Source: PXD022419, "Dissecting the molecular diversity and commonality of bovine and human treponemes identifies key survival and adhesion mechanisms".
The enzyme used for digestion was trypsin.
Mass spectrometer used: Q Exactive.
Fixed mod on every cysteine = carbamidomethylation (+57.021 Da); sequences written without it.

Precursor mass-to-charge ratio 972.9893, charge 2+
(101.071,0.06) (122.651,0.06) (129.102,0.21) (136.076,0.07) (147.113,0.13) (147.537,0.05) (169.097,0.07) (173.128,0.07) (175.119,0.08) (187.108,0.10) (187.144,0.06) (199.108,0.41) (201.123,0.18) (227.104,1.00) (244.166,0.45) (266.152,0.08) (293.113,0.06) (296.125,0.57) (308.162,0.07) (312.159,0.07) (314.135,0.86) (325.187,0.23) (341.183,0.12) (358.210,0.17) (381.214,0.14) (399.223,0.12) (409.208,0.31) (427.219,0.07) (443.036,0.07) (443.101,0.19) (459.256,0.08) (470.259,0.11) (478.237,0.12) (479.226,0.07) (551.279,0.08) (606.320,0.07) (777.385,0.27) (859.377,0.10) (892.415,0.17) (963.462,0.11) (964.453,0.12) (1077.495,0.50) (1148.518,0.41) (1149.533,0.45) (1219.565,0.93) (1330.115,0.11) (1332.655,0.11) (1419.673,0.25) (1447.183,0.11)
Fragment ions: {"y(1)-H2O": 129.102, "y(1)": 147.113, "b(2)-H2O": 169.097, "b(2)": 187.108, "y(2)": 244.166, "internal-PES-H2O": 296.125, "internal-PES": 314.135, "y(3)-NH3": 341.183, "y(3)": 358.210, "internal-SIPE": 427.219, "y(4)": 459.256, "y(5)": 606.320, "y(7)": 777.385, "y(8)": 892.415, "y(9)": 963.462, "y(10)": 1077.495, "y(11)": 1148.518, "y(12)": 1219.565, "y(13)": 1332.655, "y(14)": 1419.673}
Best candidate: VSIPESIAANADNGFTNPK (confident, 99%)
Modifications: none
Theoretical neutral mass: 1943.9589 Da
Error: +2.7 ppm
Share of listed intensity explained: 55%
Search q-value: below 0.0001
Observed mass: 1943.964 Da
Residues whose order the peaks leave open: V1-S2, I3-E5, N13-G14